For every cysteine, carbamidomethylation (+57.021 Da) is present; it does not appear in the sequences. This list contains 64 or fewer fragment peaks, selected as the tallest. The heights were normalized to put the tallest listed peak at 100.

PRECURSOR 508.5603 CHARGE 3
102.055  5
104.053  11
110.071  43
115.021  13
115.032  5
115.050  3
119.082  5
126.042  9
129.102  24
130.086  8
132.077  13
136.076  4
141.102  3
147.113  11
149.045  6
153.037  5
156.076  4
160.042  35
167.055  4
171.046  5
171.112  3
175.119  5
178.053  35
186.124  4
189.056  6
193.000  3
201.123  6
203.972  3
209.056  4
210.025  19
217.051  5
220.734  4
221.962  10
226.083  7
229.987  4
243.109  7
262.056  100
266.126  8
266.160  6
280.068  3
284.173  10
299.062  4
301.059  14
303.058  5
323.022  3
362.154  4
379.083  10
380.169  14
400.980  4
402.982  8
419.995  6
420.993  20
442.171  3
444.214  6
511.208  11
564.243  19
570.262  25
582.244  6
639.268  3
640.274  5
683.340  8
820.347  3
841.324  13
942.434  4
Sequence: HQNMAGSDIGDNHK
Certainty: near certain, 99%
Modifications: none
Monoisotopic mass: 1522.6583 Da
Precursor error: +0.5 ppm
Observed mass: 1522.659 Da
Annotation: 104.053 is Imm-M, 110.071 is Imm-H, 129.102 is y1-H2O, 130.086 is y1-NH3, 147.113 is y1, 266.126 is b2, 266.160 is y2-H2O, 284.173 is y2, 362.154 is b3-H2O, 380.169 is b3, 511.208 is b4, 564.243 is b5-H2O, 570.262 is y5, 582.244 is b5, 639.268 is b6, 683.340 is y6, 841.324 is b8, 942.434 is y9

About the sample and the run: Digestion enzyme: trypsin. MS/MS acquired on Orbitrap Fusion. The peak lists were processed by MaxQuant, which moves fragments of known charge to their 1+ m/z.